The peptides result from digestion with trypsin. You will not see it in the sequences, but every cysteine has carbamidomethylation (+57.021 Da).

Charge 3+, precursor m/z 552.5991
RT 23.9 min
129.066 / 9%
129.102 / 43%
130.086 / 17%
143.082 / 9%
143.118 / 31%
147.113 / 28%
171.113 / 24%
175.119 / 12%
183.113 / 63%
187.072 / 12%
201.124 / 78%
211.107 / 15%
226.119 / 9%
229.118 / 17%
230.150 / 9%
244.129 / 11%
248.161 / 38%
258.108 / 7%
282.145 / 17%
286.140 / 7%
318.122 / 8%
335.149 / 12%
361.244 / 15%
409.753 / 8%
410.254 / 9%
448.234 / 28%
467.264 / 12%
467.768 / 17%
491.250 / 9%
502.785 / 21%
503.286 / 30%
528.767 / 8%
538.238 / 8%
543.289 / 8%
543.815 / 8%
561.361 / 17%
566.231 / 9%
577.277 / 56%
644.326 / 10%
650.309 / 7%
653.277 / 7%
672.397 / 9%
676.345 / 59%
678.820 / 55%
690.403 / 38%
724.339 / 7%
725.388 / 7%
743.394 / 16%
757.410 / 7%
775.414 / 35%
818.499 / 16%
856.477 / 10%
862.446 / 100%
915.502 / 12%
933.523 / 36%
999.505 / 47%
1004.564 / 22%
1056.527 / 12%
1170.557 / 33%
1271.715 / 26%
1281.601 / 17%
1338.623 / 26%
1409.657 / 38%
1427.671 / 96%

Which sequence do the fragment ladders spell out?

Precursor m/z 552.5991, charge 3+, neutral mass 1654.775 Da.

In the y series, reading runs from the C-terminus and begins at water plus a proton (19.018):
y1 175.119: +156.101 = R
y2 335.149: +160.030 = C(+57.02)
y3 448.234: +113.085 = L/I
y4 577.277: +129.043 = E
y5 676.345: +99.068 = V
y6 775.414: +99.069 = V
y7 862.446: +87.032 = S
y8 999.505: +137.059 = H
y9 1056.527: +57.022 = G
y? 1427.671: +371.144 = residues not identified by this step
The last y ion falls 228.11 short of MH+, which corresponds to possibly D + L/I, or E + V, or M + P (order not shown)

Combined: <gap 228.11><gap 371.144>GHSVVELCR. These steps give only the mass of each gap. Any L could be I.

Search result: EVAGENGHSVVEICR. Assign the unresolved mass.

228.11 Da is EV, whose residues add up to 228.111.
371.144 Da is AGEN, whose residues add up to 371.144.
Peptide mass: 1654.773 Da (calculated).

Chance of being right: 0.99
Identified fragments: [(129.066, "AG internal"), (143.118, "VA-CO internal"), (171.113, "VA internal"), (175.119, "y1+"), (187.072, "GE internal"), (201.124, "a2+"), (211.107, "b2-H2O+"), (229.118, "b2+"), (258.108, "AGE internal"), (282.145, "b3-H2O+"), (318.122, "y2-NH3+"), (335.149, "y2+"), (448.234, "y3+"), (491.250, "y8-H2O++"), (528.767, "y9++"), (577.277, "y4+"), (650.309, "y11++"), (676.345, "y5+"), (678.820, "y12++"), (757.410, "y6-H2O+"), (775.414, "y6+"), (862.446, "y7+"), (999.505, "y8+"), (1056.527, "y9+"), (1281.601, "y11-H2O+"), (1338.623, "y12-H2O+"), (1409.657, "y13-H2O+"), (1427.671, "y13+")]